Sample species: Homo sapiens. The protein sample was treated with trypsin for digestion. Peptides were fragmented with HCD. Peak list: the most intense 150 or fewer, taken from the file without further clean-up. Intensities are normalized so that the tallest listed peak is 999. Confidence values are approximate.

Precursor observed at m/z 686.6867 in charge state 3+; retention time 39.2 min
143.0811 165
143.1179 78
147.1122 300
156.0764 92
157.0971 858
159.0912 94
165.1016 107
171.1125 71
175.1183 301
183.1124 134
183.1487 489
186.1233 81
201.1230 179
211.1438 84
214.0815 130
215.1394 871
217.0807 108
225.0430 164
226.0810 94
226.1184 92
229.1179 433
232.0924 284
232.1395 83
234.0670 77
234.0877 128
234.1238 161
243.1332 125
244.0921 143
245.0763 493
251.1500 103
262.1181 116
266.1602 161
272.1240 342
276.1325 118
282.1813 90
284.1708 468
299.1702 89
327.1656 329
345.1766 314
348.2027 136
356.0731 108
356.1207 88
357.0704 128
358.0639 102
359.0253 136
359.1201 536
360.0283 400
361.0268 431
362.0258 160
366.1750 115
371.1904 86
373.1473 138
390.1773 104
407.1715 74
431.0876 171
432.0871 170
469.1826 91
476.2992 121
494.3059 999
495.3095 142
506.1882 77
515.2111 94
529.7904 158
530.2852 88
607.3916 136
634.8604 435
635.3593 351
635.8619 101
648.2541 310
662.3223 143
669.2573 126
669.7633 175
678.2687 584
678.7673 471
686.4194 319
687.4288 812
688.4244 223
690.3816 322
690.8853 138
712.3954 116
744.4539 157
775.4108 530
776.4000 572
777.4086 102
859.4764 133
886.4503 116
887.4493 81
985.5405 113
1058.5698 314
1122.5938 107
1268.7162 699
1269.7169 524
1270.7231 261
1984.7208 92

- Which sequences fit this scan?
    (carb)-LDENFQPIAQDHLPLHK [99%]

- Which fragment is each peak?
  147.1122 -> y1, 157.0971 -> b1, 266.1602 -> y2-H2O, 272.1240 -> b2, 282.1813 -> internal PIA, 284.1708 -> y2, 348.2027 -> internal HLP, 359.1201 -> internal DEN, 366.1750 -> internal DHL, 390.1773 -> internal NFQ, 476.2992 -> y4-H2O, 494.3059 -> y4, 495.3095 -> y4 13C, 506.1882 -> internal DENF, 515.2111 -> b4, 529.7904 -> y9(2+), 607.3916 -> y5, 634.8604 -> y11(2+), 635.3593 -> y11(2+) 13C, 635.8619 -> y11(2+) 13C2, 662.3223 -> internal PIAQDH, 690.3816 -> y12-NH3(2+), 690.8853 -> y12-NH3(2+) 13C, 744.4539 -> y6, 859.4764 -> y7, 1058.5698 -> y9, 1268.7162 -> y11, 1269.7169 -> y11 13C, 1270.7231 -> y11 13C2

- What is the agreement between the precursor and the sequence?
  The error is +2.5 ppm, given a calculated m/z of 686.6850.